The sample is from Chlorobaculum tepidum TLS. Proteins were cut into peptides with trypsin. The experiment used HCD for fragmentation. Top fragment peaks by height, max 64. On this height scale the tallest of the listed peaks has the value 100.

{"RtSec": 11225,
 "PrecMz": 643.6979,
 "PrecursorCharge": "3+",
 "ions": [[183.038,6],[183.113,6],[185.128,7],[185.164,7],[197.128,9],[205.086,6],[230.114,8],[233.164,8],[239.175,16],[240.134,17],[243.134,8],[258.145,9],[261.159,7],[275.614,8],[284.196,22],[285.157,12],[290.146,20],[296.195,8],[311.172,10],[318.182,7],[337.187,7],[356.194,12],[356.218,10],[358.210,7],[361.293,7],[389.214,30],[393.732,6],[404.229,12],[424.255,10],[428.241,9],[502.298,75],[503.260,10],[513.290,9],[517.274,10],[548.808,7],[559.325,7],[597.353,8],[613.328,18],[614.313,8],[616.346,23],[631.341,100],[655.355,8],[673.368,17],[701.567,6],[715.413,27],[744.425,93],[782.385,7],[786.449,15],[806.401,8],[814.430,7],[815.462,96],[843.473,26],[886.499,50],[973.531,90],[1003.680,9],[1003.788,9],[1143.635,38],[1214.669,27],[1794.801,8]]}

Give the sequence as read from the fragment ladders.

The precursor ion (m/z 643.6979, charge 3+) has a neutral mass of 1928.072 Da.

y series from the C-terminal end, starting value H2O + H+ (19.018):
y2 290.146: +271.128 = perhaps D + R (order unknown)
y3 389.214: +99.068 = V
y4 502.298: +113.084 = L/I
y5 631.341: +129.043 = E
y6 744.425: +113.084 = L/I
y7 815.462: +71.037 = A
y8 886.499: +71.037 = A
y9 973.531: +87.032 = S
y11 1143.635: +170.104 = perhaps A + V, or G + L/I (order unknown)
y12 1214.669: +71.034 = A
Gap from the last y ion to MH+: 714.41 = a gap, not read here

From the N-terminus, the b series, with one proton (1.007) as its origin:
b? 284.196: +283.189 = a gap, not read here
b? 559.325: +275.129 = perhaps F + Q, or K + M(+15.99) (order unknown)
b? 616.346: +57.021 = G
b? 715.413: +99.067 = V
b? 786.449: +71.036 = A
b? 843.473: +57.024 = G

Across the two ladders, b 843.473 to the complement of y 973.531: 113.08 = L/I

Together the steps give (283.189 Da)(275.129 Da)GVAGLSAALELV(271.128 Da), with each open stretch written as its mass. L is written for L/I.

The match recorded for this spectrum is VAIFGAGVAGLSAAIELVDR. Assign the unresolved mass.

283.189 Da is VAI, whose residues add up to 283.190.
275.129 Da is FGA, whose residues add up to 275.127.
271.128 Da is DR, whose residues add up to 271.128.
Whole peptide: calculated 1928.073 Da, measured 1928.072.

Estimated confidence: very strong, 99%
Peak labels: 185.128 [int(AI)], 230.114 [int(SAA)], 233.164 [int(IF-CO)], 240.134 [int(GLS-H2O)], 243.134 [int(IE)], 258.145 [int(GLS)], 261.159 [int(IF)], 284.196 [b3], 285.157 [int(GAGV)], 290.146 [y2], 318.182 [int(IFG)], 356.218 [int(IEL)], 389.214 [y3], 502.298 [y4], 559.325 [b6], 613.328 [y5-H2O], 614.313 [y5-NH3], 616.346 [b7], 631.341 [y5], 715.413 [b8], 744.425 [y6], 786.449 [b9], 815.462 [y7], 843.473 [b10], 886.499 [y8], 973.531 [y9], 1143.635 [y11], 1214.669 [y12]